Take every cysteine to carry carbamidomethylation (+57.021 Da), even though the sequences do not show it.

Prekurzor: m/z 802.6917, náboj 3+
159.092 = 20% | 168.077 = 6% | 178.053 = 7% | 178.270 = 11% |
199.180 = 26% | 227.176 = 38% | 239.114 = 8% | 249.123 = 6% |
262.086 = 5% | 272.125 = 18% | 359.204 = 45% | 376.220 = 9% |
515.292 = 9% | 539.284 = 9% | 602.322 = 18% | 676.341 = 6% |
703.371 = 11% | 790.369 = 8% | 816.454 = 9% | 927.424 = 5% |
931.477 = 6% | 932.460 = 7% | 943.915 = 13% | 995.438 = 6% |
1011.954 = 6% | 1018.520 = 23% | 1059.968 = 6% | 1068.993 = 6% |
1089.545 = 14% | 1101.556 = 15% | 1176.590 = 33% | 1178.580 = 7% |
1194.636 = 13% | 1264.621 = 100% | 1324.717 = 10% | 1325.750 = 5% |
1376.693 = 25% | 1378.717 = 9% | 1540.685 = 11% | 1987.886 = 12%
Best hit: GDVFTCSVM(ox)HEALH(ox)NHYTQK
How sure: very low, 15%
Not ruled out: GDVFTCSVM(ox)H(ox)EALHNHYTQK, very low, 15%
Too few site-determining ions to place the modification firmly.
Marked peaks (best match): 272.125 b3, 376.220 y3, 539.284 y4, 676.341 y5, 943.915 y15++, 1540.685 y12, 1987.886 y16

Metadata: Organisms in this study: Homo sapiens and Mus musculus. Recorded for this sample: material: spermatogonia cell line lysate; treatment: control IgG pull-down. The proteins were cleaved with trypsin. Acquisition instrument: Orbitrap Fusion Lumos. Fragment peaks have been charge-reduced to 1+ wherever their charge could be determined.